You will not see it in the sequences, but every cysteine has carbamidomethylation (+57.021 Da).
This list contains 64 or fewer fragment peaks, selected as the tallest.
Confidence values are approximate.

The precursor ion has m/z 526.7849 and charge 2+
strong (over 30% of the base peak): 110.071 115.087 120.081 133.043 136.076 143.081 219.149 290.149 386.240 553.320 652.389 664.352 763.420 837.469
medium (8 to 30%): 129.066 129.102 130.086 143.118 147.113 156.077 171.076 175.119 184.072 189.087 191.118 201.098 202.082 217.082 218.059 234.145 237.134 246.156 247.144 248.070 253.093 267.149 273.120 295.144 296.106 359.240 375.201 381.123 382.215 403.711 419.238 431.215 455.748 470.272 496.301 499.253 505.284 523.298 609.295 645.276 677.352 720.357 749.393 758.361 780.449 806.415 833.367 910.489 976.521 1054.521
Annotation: 147.113: y1, 234.145: y2, 470.272: y4, 664.352: y6, 763.420: y7, 382.215: y7²⁺, 910.489: y8, 455.748: y8²⁺, 143.081: b1, 290.149: b2, 720.357: b6, 129.102: y1-H2O, 130.086: y1-NH3, 115.087: a1, 431.215: internal-VGHH, 110.071: H immonium, 120.081: F immonium
Peptide call: [+43.0058]-VFVGHHVSK
Probability: 75%
Competing matches: something else [25%]
Precursor neutral mass: 1051.555 Da

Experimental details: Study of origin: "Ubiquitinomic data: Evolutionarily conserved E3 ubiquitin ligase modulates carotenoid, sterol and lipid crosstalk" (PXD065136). The sample was taken from Phaffia rhodozyma. Sample details: strain: CBS 6938; genotype: wild type; material: cells; time: 12 h culture; extract: K-ε-GG ubiquitin remnant peptide enrichment. Peptides were generated by digestion with trypsin. Mass spectrometer: Q Exactive HF-X. Fragmentation method: HCD.